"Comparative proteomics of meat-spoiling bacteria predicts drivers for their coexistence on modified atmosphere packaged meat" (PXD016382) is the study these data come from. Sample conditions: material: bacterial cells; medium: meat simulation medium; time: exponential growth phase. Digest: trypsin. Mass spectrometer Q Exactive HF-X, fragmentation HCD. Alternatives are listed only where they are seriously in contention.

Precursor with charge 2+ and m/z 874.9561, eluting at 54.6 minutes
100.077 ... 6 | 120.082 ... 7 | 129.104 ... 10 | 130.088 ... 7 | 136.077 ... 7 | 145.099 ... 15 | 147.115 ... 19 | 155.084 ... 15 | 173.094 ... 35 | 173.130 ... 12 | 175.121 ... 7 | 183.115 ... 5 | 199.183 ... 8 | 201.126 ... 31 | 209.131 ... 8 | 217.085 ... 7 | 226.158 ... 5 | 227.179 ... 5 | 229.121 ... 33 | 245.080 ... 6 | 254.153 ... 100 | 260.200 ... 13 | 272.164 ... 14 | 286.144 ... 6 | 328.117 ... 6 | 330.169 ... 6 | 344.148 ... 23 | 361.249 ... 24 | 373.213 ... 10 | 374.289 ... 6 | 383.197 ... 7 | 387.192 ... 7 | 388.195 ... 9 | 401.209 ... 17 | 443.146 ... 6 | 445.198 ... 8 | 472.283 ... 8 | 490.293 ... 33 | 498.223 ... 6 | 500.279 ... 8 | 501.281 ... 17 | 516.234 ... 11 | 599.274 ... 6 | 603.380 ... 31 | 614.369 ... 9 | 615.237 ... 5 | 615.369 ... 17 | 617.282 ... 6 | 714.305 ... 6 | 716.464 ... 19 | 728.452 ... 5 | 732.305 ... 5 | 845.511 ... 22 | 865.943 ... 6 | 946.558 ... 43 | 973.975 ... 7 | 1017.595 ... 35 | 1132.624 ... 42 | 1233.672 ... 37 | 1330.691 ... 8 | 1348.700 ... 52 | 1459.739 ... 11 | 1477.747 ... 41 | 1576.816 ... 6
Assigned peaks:
  129.10 y1-H2O
  130.09 y1-NH3
  145.10 a2
  147.12 y1
  155.08 b2-H2O
  173.09 b2
  173.13 int TV-CO
  183.12 int TV-H2O
  199.18 int II-CO
  201.13 int TV
  217.09 int DT
  227.18 int II
  229.12 int VE
  245.08 int ED
  254.15 b3-H2O
  260.20 y2
  272.16 b3
  330.17 int TVE
  344.15 int VED
  361.25 y3
  373.21 a4
  383.20 b4-H2O
  401.21 b4
  445.20 int TVED
  472.28 y4-H2O
  490.29 y4
  498.22 b5-H2O
  516.23 b5
  599.27 b6-H2O
  603.38 y5
  617.28 b6
  714.31 b7-H2O
  716.46 y6
  845.51 y7
  865.94 precursor-H2O(2+)
  946.56 y8
  1017.60 y9
  1132.62 y10
  1233.67 y11
  1330.69 y12-H2O
  1348.70 y12
  1459.74 y13-H2O
  1477.75 y13
  1576.82 y14
Sequence: ATVEDTDATEIIETIK
Match confidence: very high, 99%
Alternative assignments: none
Modifications: none
Elemental formula: C74H125N17O31
Calculated monoisotopic mass: 1747.8727 Da
Error: +14.2 ppm
Backbone bonds with an ion: 14 of 15
Residues whose order the peaks leave open: A1-T2